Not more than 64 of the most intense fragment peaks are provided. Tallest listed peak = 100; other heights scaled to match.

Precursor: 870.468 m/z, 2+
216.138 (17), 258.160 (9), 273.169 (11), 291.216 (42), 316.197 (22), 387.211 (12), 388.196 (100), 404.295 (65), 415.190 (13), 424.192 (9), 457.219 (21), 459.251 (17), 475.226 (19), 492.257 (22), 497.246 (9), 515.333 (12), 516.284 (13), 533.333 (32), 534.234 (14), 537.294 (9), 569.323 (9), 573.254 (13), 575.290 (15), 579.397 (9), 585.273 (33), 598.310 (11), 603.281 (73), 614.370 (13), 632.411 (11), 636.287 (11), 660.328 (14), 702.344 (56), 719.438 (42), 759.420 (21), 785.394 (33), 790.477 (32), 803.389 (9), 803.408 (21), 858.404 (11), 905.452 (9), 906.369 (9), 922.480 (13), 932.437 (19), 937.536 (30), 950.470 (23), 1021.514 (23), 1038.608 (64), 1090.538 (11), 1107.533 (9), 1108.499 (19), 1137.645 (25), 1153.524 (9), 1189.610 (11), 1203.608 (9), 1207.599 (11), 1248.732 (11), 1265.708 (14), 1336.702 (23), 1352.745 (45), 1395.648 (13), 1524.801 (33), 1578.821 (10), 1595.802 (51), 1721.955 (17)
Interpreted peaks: y1 +K[iTRAQ4plex] = 291.216 | y2 +L = 404.295 | y3 +E = 533.333 | y4 +V = 632.411 | y5 +S = 719.438 | y6 +A = 790.477 | y7 +F = 937.536 | y8 +T = 1038.608 | y9 +V = 1137.645 | y10 +Q = 1265.708 | y11 +S = 1352.745 | y13 +GD = 1524.801 | b2 +[iTRAQ4plex]-AG = 273.169 | b3 +D = 388.196 | b4 +S = 475.226 | b5 +Q = 603.281 | b6 +V = 702.344 | b7 +T = 803.408 | b8 +F = 950.470 | b9 +A = 1021.514 | b11 +SV = 1207.599 | y3-H2O = 515.333 | b4-H2O = 457.219 | b5-H2O = 585.273 | b7-H2O = 785.394 | b10-H2O = 1090.538 | b11-H2O = 1189.610 | a5 = 575.290
Putative peptide: [iTRAQ4plex]-AGDSQVTFASVELK[iTRAQ4plex]
Probability correct: 99%
Mods: an iTRAQ 4-plex tag on the N-terminus and an iTRAQ 4-plex tag on K14; Molecular formula: C71[13C]6H126N18[15N]2O25; Calculated mass: 1738.9345 Da; Share of listed intensity explained: 64%; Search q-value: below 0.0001; Measured neutral mass: 1738.921 Da; Order not shown by the fragments: none

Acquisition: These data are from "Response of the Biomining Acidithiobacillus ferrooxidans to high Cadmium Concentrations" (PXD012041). The sample analysed here came from Acidithiobacillus ferrooxidans ATCC 53993. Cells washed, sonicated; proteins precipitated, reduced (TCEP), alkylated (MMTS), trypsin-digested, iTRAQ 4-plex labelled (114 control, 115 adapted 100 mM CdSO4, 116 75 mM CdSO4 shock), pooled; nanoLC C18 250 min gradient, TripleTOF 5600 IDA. The sample: strain: ATCC 53993; material: cells; itraq mix: control (114), adapted to 100 mM CdSO4 (115), 60 min shock in 75 mM CdSO4 (116). Proteins were proteolysed with trypsin. Tandem mass spectra were obtained on TripleTOF 5600.